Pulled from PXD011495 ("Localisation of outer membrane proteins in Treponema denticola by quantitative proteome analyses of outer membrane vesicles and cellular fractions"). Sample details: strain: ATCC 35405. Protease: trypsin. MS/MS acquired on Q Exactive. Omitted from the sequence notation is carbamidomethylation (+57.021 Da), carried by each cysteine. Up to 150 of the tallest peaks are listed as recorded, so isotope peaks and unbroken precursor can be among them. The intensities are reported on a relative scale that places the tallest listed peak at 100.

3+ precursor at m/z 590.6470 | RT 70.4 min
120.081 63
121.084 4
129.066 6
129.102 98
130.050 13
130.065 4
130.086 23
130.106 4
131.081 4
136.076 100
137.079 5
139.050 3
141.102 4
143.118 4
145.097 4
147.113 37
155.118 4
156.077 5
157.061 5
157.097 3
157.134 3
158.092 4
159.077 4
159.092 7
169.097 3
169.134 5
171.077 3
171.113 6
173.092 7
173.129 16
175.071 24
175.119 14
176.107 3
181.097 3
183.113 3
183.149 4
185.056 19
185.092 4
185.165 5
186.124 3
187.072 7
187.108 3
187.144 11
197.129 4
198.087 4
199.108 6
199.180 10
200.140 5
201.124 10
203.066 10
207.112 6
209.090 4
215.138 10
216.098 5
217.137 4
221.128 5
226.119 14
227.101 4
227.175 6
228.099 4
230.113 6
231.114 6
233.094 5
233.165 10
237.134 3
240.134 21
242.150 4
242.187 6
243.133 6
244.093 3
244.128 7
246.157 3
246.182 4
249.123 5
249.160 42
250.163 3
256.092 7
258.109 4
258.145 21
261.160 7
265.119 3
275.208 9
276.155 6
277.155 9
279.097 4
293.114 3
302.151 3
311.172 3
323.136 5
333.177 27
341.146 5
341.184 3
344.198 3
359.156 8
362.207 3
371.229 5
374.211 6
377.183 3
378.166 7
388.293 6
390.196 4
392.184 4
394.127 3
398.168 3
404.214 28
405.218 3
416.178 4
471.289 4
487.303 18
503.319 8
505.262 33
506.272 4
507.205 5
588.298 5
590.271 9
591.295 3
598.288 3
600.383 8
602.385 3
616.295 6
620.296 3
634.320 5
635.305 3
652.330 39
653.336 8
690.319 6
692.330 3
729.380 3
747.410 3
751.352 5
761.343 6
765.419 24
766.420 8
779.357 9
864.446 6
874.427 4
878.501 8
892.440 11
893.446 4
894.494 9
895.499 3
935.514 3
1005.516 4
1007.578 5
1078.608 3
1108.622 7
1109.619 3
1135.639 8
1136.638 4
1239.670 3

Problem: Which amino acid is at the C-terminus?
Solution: That is lysine (K).

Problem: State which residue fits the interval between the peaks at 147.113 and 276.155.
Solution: Measured gap 129.042 versus residue mass 129.043: a match to glutamate (E).

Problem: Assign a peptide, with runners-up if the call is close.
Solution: IYDDKGSLLLFTAGEK
Confidence in the match: 99%
Lower-ranked matches: n/a

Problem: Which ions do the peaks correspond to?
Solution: imm(F) 120.08, imm(F) 13C 121.08, AG internal 129.07, y1-H2O 129.10, y1-NH3 130.09, imm(Y) 136.08, imm(Y) 13C 137.08, TA-CO internal 145.10, y1 147.11, GE-CO internal 159.08, TA internal 173.09, SL-CO internal 173.13, SL-H2O internal 183.11, KG internal 186.12, GE internal 187.07, LL-CO internal 199.18, SL internal 201.12, FT-CO internal 221.13, LL internal 227.18, TAG internal 230.11, FT-H2O internal 231.11, LF-CO internal 233.17, y5-H2O++ 244.13, FT internal 249.12, a2 249.16, a2 13C 250.16, AGE internal 258.11, y2-H2O 258.15, LF internal 261.16, y2 276.16, b2 277.16, YD internal 279.10, y3 333.18, LFT-H2O internal 344.20, DDK internal 359.16, LFT internal 362.21, GSLL internal 371.23, y7-H2O++ 374.21, FTAG internal 377.18, b3 392.18, YDD internal 394.13, y4 404.21, y4 13C 405.22, DDKG internal 416.18, y5 505.26, b4 507.21, y6-H2O 634.32, b5 635.31, y6 652.33, y6 13C 653.34, b6 692.33, b7-H2O 761.34, y7 765.42, y7 13C 766.42, b7 779.36, a8 864.45, b8-H2O 874.43, y8 878.50, b8 892.44, b8 13C 893.45, b9 1005.52, y10 1078.61, y11 1135.64, y11 13C 1136.64

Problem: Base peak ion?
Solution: Assignment for m/z 136.076: imm(Y), i.e. the immonium ion of tyrosine.

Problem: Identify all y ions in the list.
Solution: y1, y2, y3, y4, y5, y6, y7, y8, y10 and y11.

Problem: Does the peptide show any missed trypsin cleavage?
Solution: 1, located after K5.